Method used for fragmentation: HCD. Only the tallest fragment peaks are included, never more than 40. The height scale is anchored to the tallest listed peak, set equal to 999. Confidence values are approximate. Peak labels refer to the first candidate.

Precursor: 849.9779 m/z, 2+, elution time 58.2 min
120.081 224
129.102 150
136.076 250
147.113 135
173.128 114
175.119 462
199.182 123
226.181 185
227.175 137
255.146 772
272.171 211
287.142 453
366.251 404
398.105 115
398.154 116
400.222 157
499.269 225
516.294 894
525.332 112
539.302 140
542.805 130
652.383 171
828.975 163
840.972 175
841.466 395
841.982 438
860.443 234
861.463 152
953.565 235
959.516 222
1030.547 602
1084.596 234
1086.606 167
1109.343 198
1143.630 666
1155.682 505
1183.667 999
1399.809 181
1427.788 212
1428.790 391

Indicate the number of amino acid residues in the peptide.
It has 14 residues.

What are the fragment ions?
120.081: immonium F, 175.119: y1, 255.146: y2-NH3, 272.171: y2, 499.269: y4-NH3, 516.294: y4, 539.302: b4-NH3, 542.805: b9^2, 652.383: b5-NH3, 840.972: prec-H2O^2, 841.466: prec-NH3^2, 860.443: y7, 953.565: b8, 959.516: y8, 1030.547: y9, 1084.596: b9, 1143.630: y10, 1183.667: b10, 1427.788: b12

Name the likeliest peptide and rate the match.
[Carbamyl]-DLRKLAVNMVPFPR [confident, 98%]

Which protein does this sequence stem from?
Tubulin beta-3 chain (TUBB3, Q13509), residues 249 to 262 (not unique: other genes encoding it, 9).

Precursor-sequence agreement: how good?
The computed m/z is 849.9772; the error is therefore +0.8 ppm.

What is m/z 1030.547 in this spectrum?
m/z 1030.547 represents y9, namely the last 9 residues (AVNMVPFPR), charge 1+.

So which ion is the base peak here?
Identity of m/z 1183.667: b10 - the first 10 residues (DLRKLAVNMV), charge 1+.